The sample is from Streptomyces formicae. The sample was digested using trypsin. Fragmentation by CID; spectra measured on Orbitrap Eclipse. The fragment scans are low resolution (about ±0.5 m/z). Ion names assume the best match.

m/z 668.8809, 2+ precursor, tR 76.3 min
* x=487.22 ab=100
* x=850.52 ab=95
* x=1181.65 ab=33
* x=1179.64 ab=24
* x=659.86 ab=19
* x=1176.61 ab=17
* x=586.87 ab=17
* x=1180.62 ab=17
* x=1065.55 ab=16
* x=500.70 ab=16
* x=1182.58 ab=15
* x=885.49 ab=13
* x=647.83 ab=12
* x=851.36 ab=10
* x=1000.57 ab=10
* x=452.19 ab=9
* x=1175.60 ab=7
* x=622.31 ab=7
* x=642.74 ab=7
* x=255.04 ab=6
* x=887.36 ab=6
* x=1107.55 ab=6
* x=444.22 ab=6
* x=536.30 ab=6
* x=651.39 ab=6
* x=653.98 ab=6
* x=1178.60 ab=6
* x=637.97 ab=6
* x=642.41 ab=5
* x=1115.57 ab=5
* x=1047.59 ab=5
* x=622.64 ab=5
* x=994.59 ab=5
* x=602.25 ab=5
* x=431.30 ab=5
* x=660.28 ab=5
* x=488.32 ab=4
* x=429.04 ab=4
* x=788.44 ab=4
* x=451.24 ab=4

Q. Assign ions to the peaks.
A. {"y5": 487.22, "b5": 850.52, "precursor-H2O++": 659.86, "b8": 1065.55, "y9": 885.49, "b5 M+1": 851.36, "b1": 452.19, "b3": 622.31, "y2-NH3": 255.04, "b8-H2O": 1047.59, "b7": 994.59, "y6": 602.25, "y5 M+1": 488.32}

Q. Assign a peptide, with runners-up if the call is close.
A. (+304.21)-FGLLDGSAPR
Match confidence: secure, 99%

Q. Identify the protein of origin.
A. Beta-glucosidase (KY5_1020c, A0A291Q3E8), residues 325 to 334.

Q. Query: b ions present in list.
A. b1, b3, b5, b7 and b8.

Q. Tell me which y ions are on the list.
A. y5, y6 and y9.